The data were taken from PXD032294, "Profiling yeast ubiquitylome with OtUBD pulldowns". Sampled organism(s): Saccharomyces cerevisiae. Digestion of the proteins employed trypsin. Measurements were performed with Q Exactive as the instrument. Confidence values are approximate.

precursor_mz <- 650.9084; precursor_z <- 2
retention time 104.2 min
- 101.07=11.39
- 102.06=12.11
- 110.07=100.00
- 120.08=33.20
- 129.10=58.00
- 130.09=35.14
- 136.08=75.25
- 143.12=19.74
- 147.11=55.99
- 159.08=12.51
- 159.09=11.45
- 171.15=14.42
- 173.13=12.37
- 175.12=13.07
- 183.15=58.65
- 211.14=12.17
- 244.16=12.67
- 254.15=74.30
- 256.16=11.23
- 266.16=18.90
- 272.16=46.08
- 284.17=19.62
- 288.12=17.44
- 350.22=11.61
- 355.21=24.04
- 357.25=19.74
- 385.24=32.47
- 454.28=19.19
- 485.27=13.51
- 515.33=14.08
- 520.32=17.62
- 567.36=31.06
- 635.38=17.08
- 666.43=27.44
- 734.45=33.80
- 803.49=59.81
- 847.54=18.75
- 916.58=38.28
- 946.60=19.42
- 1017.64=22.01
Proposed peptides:
1. ASLLLHVLVAHK (confident)
Chemical formula: C61H105N17O14
Monoisotopic mass: 1299.8027 Da
Explained intensity: 71%
Cleavages seen: 10 of 11
Order taken from the database: A1-S2
What each peak is: imm. H 110.07, y_1-H2O 129.10, y_1-NH3 130.09, y_1 147.11, b_2 159.08, a_3 244.16, b_3-H2O 254.15, y_2-H2O 266.16, b_3 272.16, y_2 284.17, internal LHV 350.22, y_3 355.21, a_4 357.25, b_4 385.24, y_4 454.28, y_9++ 515.33, y_5 567.36, b_6 635.38, y_6 666.43, b_7 734.45, y_7 803.49, b_8 847.54, y_8 916.58, b_9 946.60, b_10 1017.64